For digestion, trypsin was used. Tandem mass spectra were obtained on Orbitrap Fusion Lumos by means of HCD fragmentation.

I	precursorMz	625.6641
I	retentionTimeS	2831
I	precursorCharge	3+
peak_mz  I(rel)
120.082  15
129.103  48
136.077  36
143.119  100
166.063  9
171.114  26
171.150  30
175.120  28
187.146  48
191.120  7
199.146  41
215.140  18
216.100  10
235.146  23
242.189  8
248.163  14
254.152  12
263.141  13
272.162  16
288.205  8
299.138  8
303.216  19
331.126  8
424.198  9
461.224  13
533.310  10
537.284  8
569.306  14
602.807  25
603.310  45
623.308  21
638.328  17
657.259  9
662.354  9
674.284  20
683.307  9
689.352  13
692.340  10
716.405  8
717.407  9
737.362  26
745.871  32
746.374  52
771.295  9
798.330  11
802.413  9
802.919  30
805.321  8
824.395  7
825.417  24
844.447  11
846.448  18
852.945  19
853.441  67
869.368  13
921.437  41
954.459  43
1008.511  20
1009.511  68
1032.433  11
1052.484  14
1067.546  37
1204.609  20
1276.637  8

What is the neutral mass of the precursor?
M = (m/z − 1.00728) × 3 = 1873.970 Da.

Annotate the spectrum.
175.120  y1 +R
303.216  y2 +K
533.310  y4 +TE
662.354  y5 +E
825.417  y6 +Y
954.459  y7 +E
1067.546  y8 +I
1204.609  y9 +H
602.807  y9^2
638.328  y10^2 +A
745.871  y12^2 +NT
802.413  y13^2 +I
852.945  y14^2 +T
171.114  b2 +GI
272.162  b3 +T
737.362  y12-NH3^2
254.152  b3-H2O
143.119  a2
424.198  internal NTAH
136.077  imm Y
746.374  y12^2 iso1

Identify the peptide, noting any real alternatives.
- GITINTAHIEYETEKR 0.99

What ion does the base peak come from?
Ion: a2. m/z: 143.119. Corresponds to the first 2 residues (GI), charge 1+, minus CO.

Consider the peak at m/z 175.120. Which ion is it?
The peak at m/z 175.120 is y1: the last residue (R), charge 1+.